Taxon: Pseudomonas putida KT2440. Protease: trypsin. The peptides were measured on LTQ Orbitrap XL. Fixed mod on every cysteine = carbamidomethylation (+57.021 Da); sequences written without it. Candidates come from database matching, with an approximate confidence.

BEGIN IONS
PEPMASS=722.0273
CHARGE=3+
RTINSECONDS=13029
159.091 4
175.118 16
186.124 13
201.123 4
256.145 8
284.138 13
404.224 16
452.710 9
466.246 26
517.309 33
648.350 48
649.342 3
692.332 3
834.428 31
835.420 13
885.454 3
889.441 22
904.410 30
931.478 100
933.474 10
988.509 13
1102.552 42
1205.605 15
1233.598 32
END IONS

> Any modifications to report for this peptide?
No, none.

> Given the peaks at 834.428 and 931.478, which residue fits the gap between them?
gap=97.050; residue=proline (P); residue mass=97.053

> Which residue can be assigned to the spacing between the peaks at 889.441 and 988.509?
Spacing 99.068 -> valine (V), residue mass 99.068.

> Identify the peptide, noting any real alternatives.
- LFDRIDEVNMPWMLAASR	99%

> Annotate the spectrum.
159.09 imm(W), 175.12 y1, 256.15 internal PW-CO, 284.14 internal PW, 404.22 y4, 466.25 y8^2+, 517.31 y5, 648.35 y6, 834.43 y7, 889.44 b7, 931.48 y8, 988.51 b8, 1102.55 b9, 1205.61 a10, 1233.60 b10

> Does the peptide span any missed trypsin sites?
After R4; 1 in total.